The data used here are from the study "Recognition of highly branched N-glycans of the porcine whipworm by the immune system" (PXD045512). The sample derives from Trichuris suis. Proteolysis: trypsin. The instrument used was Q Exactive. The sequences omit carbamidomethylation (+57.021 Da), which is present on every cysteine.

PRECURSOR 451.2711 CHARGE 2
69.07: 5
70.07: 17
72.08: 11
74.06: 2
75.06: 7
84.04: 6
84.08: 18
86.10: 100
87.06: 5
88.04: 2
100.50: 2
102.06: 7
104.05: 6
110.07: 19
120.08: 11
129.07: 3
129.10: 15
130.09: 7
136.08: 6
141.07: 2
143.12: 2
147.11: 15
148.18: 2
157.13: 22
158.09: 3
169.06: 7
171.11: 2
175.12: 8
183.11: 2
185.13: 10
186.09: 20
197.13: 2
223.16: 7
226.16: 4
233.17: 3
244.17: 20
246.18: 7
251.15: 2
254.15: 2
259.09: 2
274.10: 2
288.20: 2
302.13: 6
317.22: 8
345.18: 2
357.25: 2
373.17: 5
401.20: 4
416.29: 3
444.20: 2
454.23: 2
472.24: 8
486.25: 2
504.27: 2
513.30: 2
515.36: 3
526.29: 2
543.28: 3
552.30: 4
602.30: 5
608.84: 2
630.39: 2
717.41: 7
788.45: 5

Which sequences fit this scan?
1) IASDVVAVK - 99%

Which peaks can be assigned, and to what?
{"147.11": "y1+", "246.18": "y2+", "317.22": "y3+", "416.29": "y4+", "515.36": "y5+", "630.39": "y6+", "717.41": "y7+", "788.45": "y8+", "185.13": "b2+", "486.25": "b5+", "129.10": "y1-H2O+", "130.09": "y1-NH3+", "254.15": "b3-H2O+", "157.13": "a2+", "244.17": "a3+", "143.12": "internal VA-CO", "171.11": "internal VA", "274.10": "internal ASD", "302.13": "internal SDV", "373.17": "internal ASDV", "401.20": "internal SDVV", "72.08": "immonium V", "84.08": "immonium K-NH3", "86.10": "immonium L/I", "88.04": "immonium D"}

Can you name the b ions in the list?
b2 and b5.